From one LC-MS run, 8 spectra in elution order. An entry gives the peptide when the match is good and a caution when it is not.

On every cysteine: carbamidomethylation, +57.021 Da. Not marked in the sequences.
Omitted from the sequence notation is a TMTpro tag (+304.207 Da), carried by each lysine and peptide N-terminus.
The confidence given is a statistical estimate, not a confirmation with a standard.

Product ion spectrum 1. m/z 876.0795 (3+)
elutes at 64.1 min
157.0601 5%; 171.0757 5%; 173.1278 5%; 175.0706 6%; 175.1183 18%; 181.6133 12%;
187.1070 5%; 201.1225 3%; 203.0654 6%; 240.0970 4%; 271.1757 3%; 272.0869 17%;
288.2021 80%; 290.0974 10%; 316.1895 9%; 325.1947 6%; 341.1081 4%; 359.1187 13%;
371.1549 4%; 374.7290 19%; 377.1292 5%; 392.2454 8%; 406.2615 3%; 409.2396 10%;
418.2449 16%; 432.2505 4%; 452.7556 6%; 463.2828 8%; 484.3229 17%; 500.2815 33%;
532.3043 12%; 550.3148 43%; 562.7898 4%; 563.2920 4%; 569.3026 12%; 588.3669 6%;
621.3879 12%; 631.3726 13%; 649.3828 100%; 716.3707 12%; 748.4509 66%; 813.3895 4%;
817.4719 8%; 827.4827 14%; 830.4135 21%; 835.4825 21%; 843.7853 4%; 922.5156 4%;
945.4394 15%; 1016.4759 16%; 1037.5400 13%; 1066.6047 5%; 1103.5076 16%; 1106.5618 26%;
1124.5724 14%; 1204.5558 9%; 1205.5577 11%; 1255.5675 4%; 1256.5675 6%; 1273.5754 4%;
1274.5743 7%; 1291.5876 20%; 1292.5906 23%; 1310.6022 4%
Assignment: SASVVSSDSISTSADNFS[Phospho]PDLR 99%
Backbone bonds with an ion: 12 of 21; Measured neutral mass: 2625.217 Da
Ions assigned: 175.12 (y1); 288.20 (y2); 500.28 (y4); 392.25 (b1); 463.28 (b2); 550.31 (b3); 649.38 (b4); 748.45 (b5); 835.48 (b6); 922.52 (b7); 1037.54 (b8); 1124.57 (b9); 271.18 (y2-NH3); 569.30 (y5-H3PO4); 716.37 (y6-H3PO4); 830.41 (y7-H3PO4); 945.44 (y8-H3PO4); 1016.48 (y9-H3PO4); 1103.51 (y10-H3PO4); 1204.56 (y11-H3PO4); 1291.59 (y12-H3PO4); 532.30 (b3-H2O); 631.37 (b4-H2O); 817.47 (b6-H2O); 1106.56 (b9-H2O); 621.39 (a4); 157.06 (internal-SS-H2O); 173.13 (internal-SI-CO); 175.07 (internal-SS); 187.11 (internal-SV); 201.12 (internal-SI); 203.07 (internal-SD); 272.09 (internal-SSD-H2O); 290.10 (internal-SSD); 377.13 (internal-SSDS); 1205.56 (y11-H3PO4+i); 1292.59 (y12-H3PO4+i)

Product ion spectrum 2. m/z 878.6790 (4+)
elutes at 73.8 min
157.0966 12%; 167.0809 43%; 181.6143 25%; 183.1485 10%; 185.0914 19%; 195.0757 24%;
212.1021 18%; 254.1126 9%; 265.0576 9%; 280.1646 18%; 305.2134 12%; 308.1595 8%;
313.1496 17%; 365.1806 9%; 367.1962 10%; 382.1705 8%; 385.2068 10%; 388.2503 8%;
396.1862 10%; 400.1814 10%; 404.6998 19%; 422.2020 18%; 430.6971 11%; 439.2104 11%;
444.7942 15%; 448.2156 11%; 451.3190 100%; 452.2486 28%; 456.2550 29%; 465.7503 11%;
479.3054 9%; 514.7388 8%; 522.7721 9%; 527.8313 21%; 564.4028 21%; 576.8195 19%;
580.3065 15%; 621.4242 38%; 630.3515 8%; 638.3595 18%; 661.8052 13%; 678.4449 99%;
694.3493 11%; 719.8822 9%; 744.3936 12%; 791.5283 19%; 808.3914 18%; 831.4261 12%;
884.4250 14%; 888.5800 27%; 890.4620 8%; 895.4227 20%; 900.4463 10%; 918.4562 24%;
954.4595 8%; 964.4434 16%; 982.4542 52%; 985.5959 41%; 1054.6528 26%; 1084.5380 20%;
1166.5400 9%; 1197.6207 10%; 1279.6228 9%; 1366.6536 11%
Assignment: M[Oxidation]QNNSSPSISPNTSFTSDGSPS[Phospho]PLGGIK 99%
Backbone bonds with an ion: 16 of 27; Measured neutral mass: 3510.687 Da
Ions assigned: 451.32 (y1); 564.40 (y2); 621.42 (y3); 678.44 (y4); 791.53 (y5); 888.58 (y6); 444.79 (y6²⁺); 576.82 (y8²⁺); 452.25 (b1); 580.31 (b2); 694.35 (b3); 808.39 (b4); 895.42 (b5); 982.45 (b6); 1166.54 (b8); 1279.62 (b9); 1366.65 (b10); 479.31 (y7-H3PO4²⁺); 1054.65 (y8-H3PO4); 527.83 (y8-H3PO4²⁺); 630.35 (b3-CH4SO); 744.39 (b4-CH4SO); 831.43 (b5-CH4SO); 918.46 (b6-CH4SO); 964.44 (b6-H2O); 954.46 (a6); 157.10 (internal-SP-CO); 167.08 (internal-SP-H2O); 185.09 (internal-SP); 212.10 (internal-PN); 265.06 (internal-PS[Phospho]); 313.15 (internal-PNT); 385.21 (internal-SPSI); 400.18 (internal-SPNT); 305.21 (whole tag)

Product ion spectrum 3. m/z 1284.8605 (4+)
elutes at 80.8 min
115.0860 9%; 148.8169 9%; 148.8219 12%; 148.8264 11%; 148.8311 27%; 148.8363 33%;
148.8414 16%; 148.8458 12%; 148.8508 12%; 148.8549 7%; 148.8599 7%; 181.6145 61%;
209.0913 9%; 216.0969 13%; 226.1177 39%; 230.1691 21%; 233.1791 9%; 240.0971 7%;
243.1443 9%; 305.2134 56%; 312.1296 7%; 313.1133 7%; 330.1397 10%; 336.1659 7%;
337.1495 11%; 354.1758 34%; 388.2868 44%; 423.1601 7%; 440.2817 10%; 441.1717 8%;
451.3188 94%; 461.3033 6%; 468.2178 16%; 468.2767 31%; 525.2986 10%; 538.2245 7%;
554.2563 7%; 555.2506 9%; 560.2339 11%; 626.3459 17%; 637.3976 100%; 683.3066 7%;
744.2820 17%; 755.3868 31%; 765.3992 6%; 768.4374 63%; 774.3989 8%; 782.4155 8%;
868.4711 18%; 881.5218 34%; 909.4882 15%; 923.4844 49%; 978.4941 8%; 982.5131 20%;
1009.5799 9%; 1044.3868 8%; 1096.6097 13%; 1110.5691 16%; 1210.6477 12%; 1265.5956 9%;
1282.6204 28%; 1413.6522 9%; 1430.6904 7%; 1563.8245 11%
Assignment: YGTELNQGDMKPPSYDS[Phospho]DEGNETEVQPQQNSQLMWK 40%; alternatively YGTELNQGDMKPPS[Phospho]YDSDEGNETEVQPQQNSQLMWK 35%; alternatively YGTELNQGDMKPPSYDSDEGNET[Phospho]EVQPQQNSQLMWK 15%; alternatively YGTELNQGDMKPPSY[Phospho]DSDEGNETEVQPQQNSQLMWK 10%
Measured neutral mass: 5135.413 Da
Ions assigned for the first candidate: 451.32 (y1); 637.40 (y2); 768.44 (y3); 881.52 (y4); 1009.58 (y5); 1096.61 (y6); 1210.65 (y7); 1563.82 (y10); 782.42 (y10²⁺); 468.28 (b1); 525.30 (b2); 626.35 (b3); 755.39 (b4); 868.47 (b5); 982.51 (b6); 1110.57 (b7); 1282.62 (b9); 1413.65 (b10); 923.48 (b11²⁺); 1265.60 (b9-NH3); 440.28 (a1); 216.10 (internal-SQ); 226.12 (internal-QP); 312.13 (internal-QNS-H2O); 330.14 (internal-QNS); 354.18 (internal-QPQ); 468.22 (internal-PQQN); 555.25 (internal-PQQNS); 560.23 (internal-PPSYD); 683.31 (internal-PQQNSQ); 305.21 (whole tag)

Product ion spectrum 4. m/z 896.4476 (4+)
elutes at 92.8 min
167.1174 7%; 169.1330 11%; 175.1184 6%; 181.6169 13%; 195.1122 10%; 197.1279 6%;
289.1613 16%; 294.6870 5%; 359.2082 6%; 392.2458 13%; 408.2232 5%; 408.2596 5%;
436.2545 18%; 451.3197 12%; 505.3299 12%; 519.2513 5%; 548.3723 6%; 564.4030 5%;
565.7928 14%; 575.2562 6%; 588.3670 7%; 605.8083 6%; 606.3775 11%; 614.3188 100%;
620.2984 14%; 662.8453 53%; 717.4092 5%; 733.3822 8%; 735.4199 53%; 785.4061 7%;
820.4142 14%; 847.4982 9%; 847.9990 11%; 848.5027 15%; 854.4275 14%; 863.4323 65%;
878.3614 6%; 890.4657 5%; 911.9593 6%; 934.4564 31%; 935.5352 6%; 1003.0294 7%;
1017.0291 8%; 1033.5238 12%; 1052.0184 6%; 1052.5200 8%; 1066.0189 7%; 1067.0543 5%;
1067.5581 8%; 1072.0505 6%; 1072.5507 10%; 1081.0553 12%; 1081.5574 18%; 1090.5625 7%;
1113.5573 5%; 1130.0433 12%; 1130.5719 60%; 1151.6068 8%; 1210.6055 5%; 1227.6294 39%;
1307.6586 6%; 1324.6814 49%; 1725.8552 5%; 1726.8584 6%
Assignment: SLTEISTDFDRSS[Phospho]PPLQPPPVNSLTTENR 75%; alternatively SLTEISTDFDRS[Phospho]SPPLQPPPVNSLTTENR 20%
Measured neutral mass: 3581.761 Da
Ions assigned for the first candidate: 175.12 (y1); 289.16 (y2); 519.25 (y4); 620.30 (y5); 733.38 (y6); 820.41 (y7); 934.46 (y8); 1033.52 (y9); 1130.57 (y10); 565.79 (y10²⁺); 1227.63 (y11); 614.32 (y11²⁺); 1324.68 (y12); 662.85 (y12²⁺); 392.25 (b1); 505.33 (b2); 606.38 (b3); 735.42 (b4); 848.50 (b5); 935.54 (b6); 1151.61 (b8); 785.41 (b11²⁺); 1066.02 (b16²⁺); 1130.04 (b17²⁺); 1113.56 (y10-NH3); 1210.61 (y11-NH3); 605.81 (y11-NH3²⁺); 1307.66 (y12-NH3); 588.37 (b3-H2O); 717.41 (b4-H2O); 1725.86 (b13-H3PO4); 863.43 (b13-H3PO4²⁺); 911.96 (b14-H3PO4²⁺); 1017.03 (b16-H3PO4²⁺); 1081.06 (b17-H3PO4²⁺); 167.12 (internal-PP-CO); 169.13 (internal-PV-CO); 195.11 (internal-PP); 197.13 (internal-PV); 408.22 (internal-PPVN); 436.25 (internal-PPLQ); 1081.56 (b17-H3PO4²⁺+i); 1726.86 (b13-H3PO4+i)

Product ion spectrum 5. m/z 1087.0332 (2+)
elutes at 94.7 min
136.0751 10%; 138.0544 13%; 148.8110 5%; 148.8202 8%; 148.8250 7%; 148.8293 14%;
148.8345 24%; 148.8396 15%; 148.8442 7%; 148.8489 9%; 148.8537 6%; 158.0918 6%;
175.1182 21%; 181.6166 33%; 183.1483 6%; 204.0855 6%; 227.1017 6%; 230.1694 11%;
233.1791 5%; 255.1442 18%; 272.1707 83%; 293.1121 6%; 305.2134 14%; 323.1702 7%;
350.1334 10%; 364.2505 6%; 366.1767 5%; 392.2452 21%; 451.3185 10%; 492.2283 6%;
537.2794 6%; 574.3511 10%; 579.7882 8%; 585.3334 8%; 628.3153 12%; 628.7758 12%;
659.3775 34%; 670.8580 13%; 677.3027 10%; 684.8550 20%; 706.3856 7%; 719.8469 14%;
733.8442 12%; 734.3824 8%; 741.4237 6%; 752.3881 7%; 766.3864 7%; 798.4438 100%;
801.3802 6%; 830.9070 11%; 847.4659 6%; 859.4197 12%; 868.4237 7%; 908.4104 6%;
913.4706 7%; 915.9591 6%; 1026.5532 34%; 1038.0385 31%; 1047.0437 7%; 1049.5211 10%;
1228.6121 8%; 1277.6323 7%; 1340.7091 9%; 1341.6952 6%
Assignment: SLS[Phospho]CLSDLDGGVALEPR 98%
Backbone bonds with an ion: 10 of 16; Measured neutral mass: 2172.052 Da
Ions assigned: 175.12 (y1); 272.17 (y2); 585.33 (y5); 741.42 (y7); 798.44 (y8); 913.47 (y9); 1026.55 (y10); 1228.61 (y12); 1341.70 (y13); 392.25 (b1); 158.09 (y1-NH3); 255.14 (y2-NH3); 574.35 (b3-H3PO4); 734.38 (b4-H3PO4); 847.47 (b5-H3PO4); 1049.52 (b7-H3PO4); 1277.63 (b9-H3PO4); 364.25 (a1); 1038.04 (prec-H3PO4²⁺); 227.10 (internal-EP); 305.21 (whole tag)

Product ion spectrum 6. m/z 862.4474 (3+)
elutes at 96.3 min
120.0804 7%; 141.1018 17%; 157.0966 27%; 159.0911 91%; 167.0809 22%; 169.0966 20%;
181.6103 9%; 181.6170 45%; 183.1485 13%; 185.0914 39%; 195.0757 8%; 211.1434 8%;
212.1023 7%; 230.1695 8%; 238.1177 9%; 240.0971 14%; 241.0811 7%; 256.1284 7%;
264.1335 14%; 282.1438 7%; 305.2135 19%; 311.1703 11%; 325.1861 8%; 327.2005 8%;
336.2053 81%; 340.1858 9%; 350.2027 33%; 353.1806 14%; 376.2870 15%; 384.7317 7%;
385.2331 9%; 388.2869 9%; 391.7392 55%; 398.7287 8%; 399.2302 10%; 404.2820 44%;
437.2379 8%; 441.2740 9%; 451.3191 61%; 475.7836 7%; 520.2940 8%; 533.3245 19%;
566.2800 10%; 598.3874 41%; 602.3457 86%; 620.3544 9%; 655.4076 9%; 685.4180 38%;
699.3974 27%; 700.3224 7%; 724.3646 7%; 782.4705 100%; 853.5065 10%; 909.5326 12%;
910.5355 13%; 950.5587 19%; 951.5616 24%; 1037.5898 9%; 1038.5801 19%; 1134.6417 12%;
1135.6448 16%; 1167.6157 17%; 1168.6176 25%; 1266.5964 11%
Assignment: VES[Phospho]PPLEEWPSPAPSFK 99%
Backbone bonds with an ion: 11 of 16; Measured neutral mass: 2584.320 Da
Ions assigned: 451.32 (y1); 598.39 (y2); 685.42 (y3); 782.47 (y4); 391.74 (y4²⁺); 853.51 (y5); 950.56 (y6); 475.78 (y6²⁺); 1037.59 (y7); 1134.64 (y8); 404.28 (b1); 533.32 (b2); 700.32 (b3); 602.35 (b3-H3PO4); 699.40 (b4-H3PO4); 909.53 (b6-H3PO4); 1038.58 (b7-H3PO4); 1167.62 (b8-H3PO4); 376.29 (a1); 141.10 (internal-PA-CO); 157.10 (internal-PS-CO); 167.08 (internal-PS-H2O); 169.10 (internal-PA); 183.15 (internal-PL-CO); 185.09 (internal-PS); 211.14 (internal-PL); 238.12 (internal-SPA-H2O); 256.13 (internal-SPA); 264.13 (internal-PSP-H2O); 282.14 (internal-PSP); 340.19 (internal-PLE); 353.18 (internal-PSPA); 437.24 (internal-PPLE); 566.28 (internal-PPLEE); 120.08 (F immonium); 159.09 (W immonium); 305.21 (whole tag); 910.54 (b6-H3PO4+i); 1135.64 (y8+i); 1168.62 (b8-H3PO4+i)

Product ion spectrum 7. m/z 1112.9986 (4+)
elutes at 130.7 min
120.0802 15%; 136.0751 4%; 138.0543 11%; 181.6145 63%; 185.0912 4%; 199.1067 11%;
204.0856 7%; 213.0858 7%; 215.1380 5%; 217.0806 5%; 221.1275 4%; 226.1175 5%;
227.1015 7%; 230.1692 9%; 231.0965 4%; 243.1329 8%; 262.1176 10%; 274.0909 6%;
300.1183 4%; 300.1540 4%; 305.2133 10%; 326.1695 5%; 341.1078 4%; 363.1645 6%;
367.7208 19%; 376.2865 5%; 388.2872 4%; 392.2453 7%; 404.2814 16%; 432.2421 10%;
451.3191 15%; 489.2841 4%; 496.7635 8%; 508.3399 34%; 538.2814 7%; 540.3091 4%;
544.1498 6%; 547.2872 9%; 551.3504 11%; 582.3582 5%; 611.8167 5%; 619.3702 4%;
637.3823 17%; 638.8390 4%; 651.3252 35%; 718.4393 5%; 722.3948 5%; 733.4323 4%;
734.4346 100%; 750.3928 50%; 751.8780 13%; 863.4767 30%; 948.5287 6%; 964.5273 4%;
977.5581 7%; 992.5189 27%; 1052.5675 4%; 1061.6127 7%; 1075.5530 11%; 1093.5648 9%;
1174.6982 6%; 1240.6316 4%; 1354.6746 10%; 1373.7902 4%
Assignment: SSGDVLETFNFLENADDS[Phospho]DEDEENDMIEGIPEGK 90%
Backbone bonds with an ion: 12 of 33; Measured neutral mass: 4447.965 Da
Ions assigned: 451.32 (y1); 508.34 (y2); 637.38 (y3); 734.43 (y4); 367.72 (y4²⁺); 392.25 (b1); 651.33 (b4); 750.39 (b5); 863.48 (b6); 992.52 (b7); 1093.56 (b8); 1240.63 (b9); 1354.67 (b10); 619.37 (y3-H2O); 1075.55 (b8-H2O); 722.39 (a5); 964.53 (a7); 199.11 (internal-PE-CO); 213.09 (internal-ET-H2O); 215.14 (internal-LE-CO); 227.10 (internal-PE); 231.10 (internal-ET); 243.13 (internal-LE); 262.12 (internal-FN); 300.15 (internal-IEG); 363.16 (internal-TFN); 120.08 (F immonium); 305.21 (whole tag)

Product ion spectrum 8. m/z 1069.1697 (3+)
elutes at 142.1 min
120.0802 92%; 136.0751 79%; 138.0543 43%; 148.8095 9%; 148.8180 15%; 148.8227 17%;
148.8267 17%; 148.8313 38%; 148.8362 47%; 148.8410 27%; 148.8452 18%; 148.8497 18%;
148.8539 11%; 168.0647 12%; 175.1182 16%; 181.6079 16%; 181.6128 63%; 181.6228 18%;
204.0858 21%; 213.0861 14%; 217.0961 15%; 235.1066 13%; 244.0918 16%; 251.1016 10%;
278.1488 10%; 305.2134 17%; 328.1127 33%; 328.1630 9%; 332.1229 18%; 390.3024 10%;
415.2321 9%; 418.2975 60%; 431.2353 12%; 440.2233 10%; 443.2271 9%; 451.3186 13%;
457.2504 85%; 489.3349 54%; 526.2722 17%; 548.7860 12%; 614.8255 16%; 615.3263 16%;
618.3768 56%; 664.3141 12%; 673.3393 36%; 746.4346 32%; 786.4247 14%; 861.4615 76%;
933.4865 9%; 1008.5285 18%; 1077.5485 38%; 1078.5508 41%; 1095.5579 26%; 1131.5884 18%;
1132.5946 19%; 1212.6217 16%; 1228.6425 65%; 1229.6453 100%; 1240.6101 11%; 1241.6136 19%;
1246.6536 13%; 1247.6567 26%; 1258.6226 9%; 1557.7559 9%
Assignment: IAEQDFSYFFPDDPPTFIFS[Phospho]PANR 99%
Backbone bonds with an ion: 10 of 23; Measured neutral mass: 3204.487 Da
Ions assigned: 175.12 (y1); 457.25 (y4); 418.30 (b1); 489.33 (b2); 618.38 (b3); 746.43 (b4); 861.46 (b5); 1008.53 (b6); 1095.56 (b7); 1258.62 (b8); 440.22 (y4-NH3); 526.27 (y5-H3PO4); 673.34 (y6-H3PO4); 786.42 (y7-H3PO4); 933.49 (y8-H3PO4); 1131.59 (y10-H3PO4); 1228.64 (y11-H3PO4); 614.83 (y11-H3PO4²⁺); 1077.55 (b7-H2O); 1240.61 (b8-H2O); 390.30 (a1); 213.09 (internal-PD); 217.10 (internal-FS-H2O); 235.11 (internal-FS); 244.09 (internal-QD); 251.10 (internal-SY); 328.11 (internal-PDD); 443.23 (internal-PPTF); 120.08 (F immonium); 136.08 (Y immonium); 305.21 (whole tag); 615.33 (y11-H3PO4²⁺+i); 1078.55 (b7-H2O+i); 1132.59 (y10-H3PO4+i)

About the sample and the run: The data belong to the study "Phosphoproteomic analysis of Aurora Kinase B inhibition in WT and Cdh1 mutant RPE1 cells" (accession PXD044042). Biological source: Homo sapiens. Sample details: strain: RPE1; material: cells; tmt mix: wild type and Cdh1 mutant, barasertib and untreated. Enzymatic digestion was performed using trypsin. Acquisition: HCD on Orbitrap Eclipse.